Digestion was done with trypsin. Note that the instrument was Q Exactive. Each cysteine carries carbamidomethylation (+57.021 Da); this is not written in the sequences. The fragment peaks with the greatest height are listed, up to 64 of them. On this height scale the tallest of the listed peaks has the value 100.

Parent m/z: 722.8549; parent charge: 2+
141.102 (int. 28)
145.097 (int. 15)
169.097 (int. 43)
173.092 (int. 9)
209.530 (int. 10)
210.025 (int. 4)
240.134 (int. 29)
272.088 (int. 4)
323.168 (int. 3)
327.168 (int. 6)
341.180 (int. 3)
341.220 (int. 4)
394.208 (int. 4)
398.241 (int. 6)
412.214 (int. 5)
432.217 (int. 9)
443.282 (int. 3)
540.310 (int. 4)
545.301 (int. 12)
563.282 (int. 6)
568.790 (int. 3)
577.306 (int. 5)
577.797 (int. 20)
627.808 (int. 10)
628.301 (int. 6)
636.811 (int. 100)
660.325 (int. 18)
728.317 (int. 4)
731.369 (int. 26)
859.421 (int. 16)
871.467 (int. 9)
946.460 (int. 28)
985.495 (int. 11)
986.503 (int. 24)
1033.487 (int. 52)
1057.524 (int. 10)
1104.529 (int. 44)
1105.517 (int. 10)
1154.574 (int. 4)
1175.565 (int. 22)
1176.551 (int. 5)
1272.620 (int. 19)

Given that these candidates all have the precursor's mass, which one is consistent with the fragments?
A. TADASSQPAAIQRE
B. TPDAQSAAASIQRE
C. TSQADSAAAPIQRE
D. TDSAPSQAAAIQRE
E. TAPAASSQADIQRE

E, peptide TAPAASSQADIQRE. b and y ions matched in the spectrum: 5 for A, 2 for B, 3 for C, 2 for D and 14 for E.

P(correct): 99%
Annotation: y3 (432.22); y4 (545.30); y5 (660.33); y6 (731.37); y7 (859.42); y8 (946.46); y9 (1033.49); y10 (1104.53); y11 (1175.57); y12 (1272.62); y12++ (636.81); b2 (173.09); b4 (341.18); b5 (412.21); y12-H2O++ (627.81); y12-NH3++ (628.30); b4-H2O (323.17); b5-H2O (394.21); a2 (145.10); internal-AP-CO (141.10); internal-AP (169.10); internal-APA (240.13); internal-PAAS (327.17)